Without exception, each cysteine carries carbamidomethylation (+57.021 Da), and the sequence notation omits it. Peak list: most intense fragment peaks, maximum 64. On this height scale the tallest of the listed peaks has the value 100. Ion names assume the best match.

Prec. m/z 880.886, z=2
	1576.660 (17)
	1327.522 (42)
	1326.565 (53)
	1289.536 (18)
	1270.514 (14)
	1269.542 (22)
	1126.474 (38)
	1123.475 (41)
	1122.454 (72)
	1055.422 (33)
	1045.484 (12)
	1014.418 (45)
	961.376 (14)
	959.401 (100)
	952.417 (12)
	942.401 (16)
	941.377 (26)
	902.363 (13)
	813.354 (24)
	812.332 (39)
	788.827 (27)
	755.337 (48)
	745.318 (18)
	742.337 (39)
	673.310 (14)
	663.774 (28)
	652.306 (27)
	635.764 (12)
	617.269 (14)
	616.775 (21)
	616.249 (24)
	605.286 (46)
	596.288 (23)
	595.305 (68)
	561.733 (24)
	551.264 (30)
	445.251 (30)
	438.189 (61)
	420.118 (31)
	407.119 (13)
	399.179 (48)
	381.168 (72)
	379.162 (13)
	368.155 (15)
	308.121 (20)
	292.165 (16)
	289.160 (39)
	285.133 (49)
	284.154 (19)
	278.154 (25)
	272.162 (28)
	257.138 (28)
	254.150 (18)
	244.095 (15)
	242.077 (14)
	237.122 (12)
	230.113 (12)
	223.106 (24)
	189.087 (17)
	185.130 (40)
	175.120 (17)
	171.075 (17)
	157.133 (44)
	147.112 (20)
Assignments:
  175.120 y_1
  289.160 y_3
  445.251 y_5
  605.286 y_6
  742.337 y_7
  902.363 y_8
  959.401 y_9
  1122.454 y_10
  561.733 y_10^2+
  1269.542 y_11
  1326.565 y_12
  663.774 y_12^2+
  745.318 y_13^2+
  1576.660 y_14
  788.827 y_14^2+
  185.130 b_2
  272.162 b_3
  254.150 b_3-18
  157.133 a_2
Proposed sequence: ALSYGFYGCHCGVGGR
Estimated confidence: very strong
Alternative assignments: none
PTMs: only the fixed ones
Molecular formula: C76H109N23O22S2
Bonds covered: 12 of 15
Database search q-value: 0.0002
Source protein: Phospholipase A2, membrane associated (PLA2G2A, P14555)
Residues: 38-53
Taxon: Homo sapiens
Neutral mass: 1759.757 Da
Cleavage: one end was not made by the enzyme

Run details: Source species: Homo sapiens. Sample details: material: seminal plasma; clinical group: healthy normozoospermic fertile. The proteins underwent trypsin digestion. Mass spectrometer: Q Exactive HF.